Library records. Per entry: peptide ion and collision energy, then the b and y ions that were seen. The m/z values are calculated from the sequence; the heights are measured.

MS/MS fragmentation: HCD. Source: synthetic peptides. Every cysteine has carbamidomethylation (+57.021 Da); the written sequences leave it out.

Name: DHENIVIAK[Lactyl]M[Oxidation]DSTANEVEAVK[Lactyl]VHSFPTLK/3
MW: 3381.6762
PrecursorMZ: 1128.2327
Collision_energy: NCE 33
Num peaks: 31
147.113 20 y1
253.093 62 b2
260.197 11 y2
361.245 5 y3
382.136 33 b3
458.297 58 y4
496.179 67 b4
564.824 5 y9^2
605.366 20 y5
609.263 100 b5
649.877 10 y11^2
692.398 25 y6
708.331 93 b6
821.415 68 b7
829.457 57 y7
892.452 42 b8
928.525 31 y8
928.920 5 b16^2
978.454 5 b17^2
1092.568 29 b9
1128.641 62 y9
1227.710 24 y10
1239.604 8 b10
1281.641 6 y22^2
1298.747 28 y11
1427.789 48 y12
1511.727 8 b26^2
1526.858 18 y13
1613.748 7 b14
1655.900 8 y14
1769.943 9 y15

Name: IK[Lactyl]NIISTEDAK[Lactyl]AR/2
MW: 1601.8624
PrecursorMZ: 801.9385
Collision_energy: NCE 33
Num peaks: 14
175.119 31 y1
246.156 3 y2
314.207 43 b2
428.250 67 b3
446.272 7 y3
517.309 27 y4
541.334 22 b4
632.336 8 y5
761.379 11 y6
862.427 16 y7
949.458 100 y8
1062.543 83 y9
1175.627 28 y10
1289.670 77 y11

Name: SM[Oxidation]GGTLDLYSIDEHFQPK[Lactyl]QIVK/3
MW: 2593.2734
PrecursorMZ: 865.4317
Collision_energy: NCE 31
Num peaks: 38
147.113 84 y1
235.075 100 b2
244.166 22 y4^2
246.181 24 y2
292.096 16 b3
344.224 1 y5^2
349.118 8 b4
359.265 9 y3
450.165 12 b5
598.843 10 y9^2
663.364 13 y10^2
678.276 1 b7
687.440 1 y5
720.878 1 y11^2
777.420 7 y12^2
784.493 69 y6
820.936 21 y13^2
912.551 19 y7
954.424 3 b9
954.428 3 b17^2
959.009 11 y15^2
1016.523 58 y16^2
1041.456 2 b10
1054.486 1 b18^2
1059.620 17 y8
1073.065 14 y17^2
1123.589 23 y18^2
1152.099 14 y19^2
1175.057 2 b20^2
1180.610 44 y20^2
1196.679 14 y9
1224.591 1 b21^2
1269.567 2 b12
1325.721 11 y10
1398.609 1 b13
1440.748 8 y11
1553.832 1 y12
1640.864 4 y13

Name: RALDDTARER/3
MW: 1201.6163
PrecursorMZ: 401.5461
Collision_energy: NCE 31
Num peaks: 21
175.119 74 y1
228.146 6 b2
228.632 2 b4^2
230.635 1 y3^2
266.154 3 y4^2
286.145 4 b5^2
304.162 13 y2
316.677 100 y5^2
336.669 1 b6^2
341.230 4 b3
374.191 38 y6^2
450.238 1 b8^2
456.257 26 b4
460.263 1 y3
488.246 5 y8^2
514.760 1 b9^2
523.765 21 y9^2
571.283 54 b5
632.347 5 y5
743.368 2 b7
862.401 1 y7

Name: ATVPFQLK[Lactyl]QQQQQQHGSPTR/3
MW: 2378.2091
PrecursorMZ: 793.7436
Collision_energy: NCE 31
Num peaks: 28
173.092 40 b2
175.119 34 y1
259.140 2 y5^2
276.167 3 y2
327.670 4 y6^2
373.219 16 y3
460.251 20 y4
517.273 43 y5
583.787 5 y10^2
644.340 1 b6
647.816 7 y11^2
654.332 29 y6
711.845 13 y12^2
782.390 19 y7
811.903 51 y13^2
868.445 30 y14^2
910.449 12 y8
932.475 21 y15^2
1006.009 24 y16^2
1038.508 19 y9
1054.535 100 y17^2
1104.069 8 y18^2
1154.593 1 y19^2
1166.566 3 y10
1294.625 12 y11
1422.683 7 y12
1622.799 2 y13
1735.883 3 y14

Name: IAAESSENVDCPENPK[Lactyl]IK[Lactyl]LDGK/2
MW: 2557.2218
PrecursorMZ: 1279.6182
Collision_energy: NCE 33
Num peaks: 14
147.113 16 y1
185.128 19 b2
204.134 21 y2
256.166 23 b3
319.161 43 y3
385.208 12 b4
432.245 31 y4
632.361 100 y5
745.445 37 y6
901.426 13 b9
1042.614 83 y8
1156.657 17 y9
1273.536 13 b12
1382.753 32 y11

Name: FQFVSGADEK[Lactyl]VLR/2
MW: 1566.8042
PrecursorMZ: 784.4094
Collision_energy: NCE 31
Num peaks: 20
175.119 80 y1
276.134 100 b2
288.203 22 y2
423.203 40 b3
522.271 3 b4
573.312 3 y10^2
587.388 3 y4
609.303 12 b5
640.812 3 b11^2
666.325 2 b6
716.430 11 y5
737.362 5 b7
831.457 9 y6
852.389 3 b8
959.516 32 y8
981.431 1 b9
1046.548 47 y9
1145.616 17 y10
1181.547 2 b10
1292.684 54 y11

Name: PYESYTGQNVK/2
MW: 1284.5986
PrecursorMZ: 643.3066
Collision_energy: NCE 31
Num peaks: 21
147.113 20 y1
246.181 15 y2
261.123 100 b2
323.680 1 y6^2
360.224 18 y3
390.166 42 b3
405.211 1 y7^2
477.198 15 b4
488.283 8 y4
545.304 25 y5
640.261 4 b5
646.352 49 y6
741.309 2 b6
798.330 4 b7
809.415 33 y7
896.447 69 y8
926.389 6 b8
1025.490 98 y9
1040.432 6 b9
1139.500 2 b10
1188.553 58 y10

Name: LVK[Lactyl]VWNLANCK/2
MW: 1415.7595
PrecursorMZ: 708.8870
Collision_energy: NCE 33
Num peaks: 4
147.113 18 y1
213.160 15 b2
413.276 100 b3
512.344 10 b4

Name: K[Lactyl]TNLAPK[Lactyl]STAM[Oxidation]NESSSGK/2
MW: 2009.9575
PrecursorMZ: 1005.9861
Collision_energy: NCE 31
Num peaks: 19
147.113 2 y1
302.171 26 b2
378.198 4 y4
416.214 32 b3
465.230 7 y5
529.298 51 b4
600.335 30 b5
706.322 19 y13^2
708.316 1 y7
855.351 9 y8
926.388 12 y9
984.536 2 b8
1085.584 1 b9
1114.468 5 y11
1314.584 1 y12
1411.637 100 y13
1482.674 26 y14
1595.758 4 y15
1810.849 2 y17

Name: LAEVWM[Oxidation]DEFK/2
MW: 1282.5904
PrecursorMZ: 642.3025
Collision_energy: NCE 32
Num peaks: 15
147.113 34 y1
185.128 100 b2
294.181 25 y2
314.171 50 b3
413.239 9 b4
423.224 13 y3
436.186 7 y6^2
485.721 2 y7^2
538.251 21 y4
599.319 4 b5
685.286 25 y5
871.365 69 y6
970.434 30 y7
1099.476 23 y8
1170.514 20 y9

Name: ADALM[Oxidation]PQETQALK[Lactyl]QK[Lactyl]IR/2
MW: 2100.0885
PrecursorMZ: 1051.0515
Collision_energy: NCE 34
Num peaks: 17
175.119 19 y1
187.071 7 b2
258.108 47 b3
288.203 10 y2
371.193 16 b4
488.319 9 y3
518.228 10 b5
616.378 13 y4
792.441 13 y12^2
816.494 18 y5
929.578 14 y6
1000.615 18 y7
1128.674 11 y8
1229.721 26 y9
1358.764 16 y10
1486.822 6 y11
1583.875 100 y12

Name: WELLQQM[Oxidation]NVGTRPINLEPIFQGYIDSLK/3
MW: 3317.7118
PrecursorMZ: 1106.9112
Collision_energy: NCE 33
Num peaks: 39
147.113 9 y1
260.197 5 y2
316.129 100 b2
347.229 26 y3
429.213 50 b3
462.256 18 y4
542.297 5 b4
575.340 13 y5
640.848 7 y11^2
670.356 4 b5
738.403 8 y6
795.425 26 y7
798.414 2 b6
923.483 10 y8
1002.052 6 y17^2
1020.023 2 b17^2
1052.575 4 y18^2
1068.549 1 b18^2
1070.552 30 y9
1081.086 30 y19^2
1130.620 8 y20^2
1158.561 3 b9
1183.636 4 y10
1187.642 14 y21^2
1261.160 11 y22^2
1262.655 2 b21^2
1280.688 57 y11
1325.189 12 y23^2
1372.697 3 b23^2
1389.218 8 y24^2
1409.731 8 y12
1445.760 6 y25^2
1472.731 4 b12
1502.302 4 y26^2
1522.815 3 y13
1566.823 2 y27^2
1586.810 2 b27^2
1636.858 3 y14
1846.995 4 y16